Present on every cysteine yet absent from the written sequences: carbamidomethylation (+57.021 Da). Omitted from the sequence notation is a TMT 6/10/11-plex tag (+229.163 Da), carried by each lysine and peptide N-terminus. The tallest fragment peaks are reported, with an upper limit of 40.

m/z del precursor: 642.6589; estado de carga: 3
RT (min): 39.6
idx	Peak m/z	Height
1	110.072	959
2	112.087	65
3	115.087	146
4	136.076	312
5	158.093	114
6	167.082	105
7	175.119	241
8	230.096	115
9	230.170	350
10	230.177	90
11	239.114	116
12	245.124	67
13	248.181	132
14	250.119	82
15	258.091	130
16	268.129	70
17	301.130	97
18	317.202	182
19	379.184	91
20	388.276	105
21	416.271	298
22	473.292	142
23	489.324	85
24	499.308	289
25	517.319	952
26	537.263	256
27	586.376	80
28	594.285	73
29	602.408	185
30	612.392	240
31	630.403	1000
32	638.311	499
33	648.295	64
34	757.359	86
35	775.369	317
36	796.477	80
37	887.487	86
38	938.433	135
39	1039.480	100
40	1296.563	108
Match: SVTLPCTYHTSTSSR
ID confidence: very strong, 99%
Modifications: only the fixed ones
Formula: C78[13C]4H133N22[15N]O28S
Precursor error: +1.7 ppm
Explained intensity: 88%
Bonds covered: 10 of 14
Protein: Cell surface A33 antigen (GPA33, Q99795)
Residues: 38-52
Precursor neutral mass: 1924.955 Da
Residues whose order the peaks leave open: P5-C6, S11-S14
Peak labels: {"110.072": "H immonium", "112.087": "R-NH3 immonium", "136.076": "Y immonium", "158.093": "y1-NH3+", "175.119": "y1+", "230.096": "internal PC-CO", "230.170": "whole tag", "239.114": "internal HT", "245.124": "y2-NH3+", "258.091": "internal PC", "301.130": "internal YH", "317.202": "b1+", "379.184": "y7-H2O++", "388.276": "a2+", "416.271": "b2+", "489.324": "a3+", "499.308": "b3-H2O+", "517.319": "b3+", "537.263": "y5+", "602.408": "a4+", "612.392": "b4-H2O+", "630.403": "b4+", "638.311": "y6+", "757.359": "y7-H2O+", "775.369": "y7+", "887.487": "b6+", "938.433": "y8+", "1039.480": "y9+", "1296.563": "y11+"}

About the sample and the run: Sample from Homo sapiens. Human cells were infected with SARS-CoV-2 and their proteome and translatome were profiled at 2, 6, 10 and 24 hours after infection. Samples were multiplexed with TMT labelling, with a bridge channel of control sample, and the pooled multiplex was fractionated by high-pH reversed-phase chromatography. Sample conditions: run type: fraction series; material: cells; fraction: 8. Peptides were generated by digestion with trypsin. Instrument: Q Exactive HF; fragmentation: HCD.